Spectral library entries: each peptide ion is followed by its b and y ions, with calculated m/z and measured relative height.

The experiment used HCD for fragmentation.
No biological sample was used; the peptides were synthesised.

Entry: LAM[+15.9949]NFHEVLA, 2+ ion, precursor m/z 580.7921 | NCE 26
[185.128,20](b2) [203.139,42](y2) [332.164,3](b3) [430.192,57](b7++) [479.726,77](b8++) [488.731,3](y8++)
[524.250,3](y9++) [536.268,20](b9++) [568.309,5](y5) [593.275,3](b5) [715.377,2](y6) [730.334,5](b6)
[829.420,8](y7) [859.377,21](b7) [958.445,100](b8) [976.456,31](y8) [1047.493,13](y9) [1071.529,8](b9)

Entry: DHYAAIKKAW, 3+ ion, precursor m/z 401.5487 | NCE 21
[205.097,13](y1) [253.093,61](b2) [266.666,7](y4++) [276.134,4](y2) [323.208,13](y5++) [358.726,11](y6++)
[394.245,16](y7++) [404.229,14](y3) [416.156,12](b3) [464.256,15](b8++) [475.777,100](y8++) [487.194,20](b4)
[499.775,31](b9++) [532.324,47](y4) [544.306,6](y9++) [558.231,49](b5) [645.408,8](y5) [671.315,7](b6)
[716.445,5](y6) [787.482,2](y7) [799.410,2](b7)

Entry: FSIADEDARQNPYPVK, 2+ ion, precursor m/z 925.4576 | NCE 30
[147.113,23](y1) [343.234,100](y3) [536.799,8](y9++) [603.350,15](y5) [624.286,23](b11++) [658.833,15](y11++)
[672.813,8](b12++) [751.865,15](y13++) [808.407,15](y14++) [851.923,15](y15++) [1072.590,15](y9) [1247.565,38](b11)
[1431.686,8](y12) [1502.723,15](y13) [1507.681,62](b13)

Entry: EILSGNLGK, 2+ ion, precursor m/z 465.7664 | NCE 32
[147.113,4](y1) [204.134,20](y2) [243.134,18](b2) [288.161,1](y6++) [317.218,13](y3) [344.703,6](y7++)
[431.261,5](y4) [488.283,34](y5) [575.315,100](y6) [688.399,57](y7)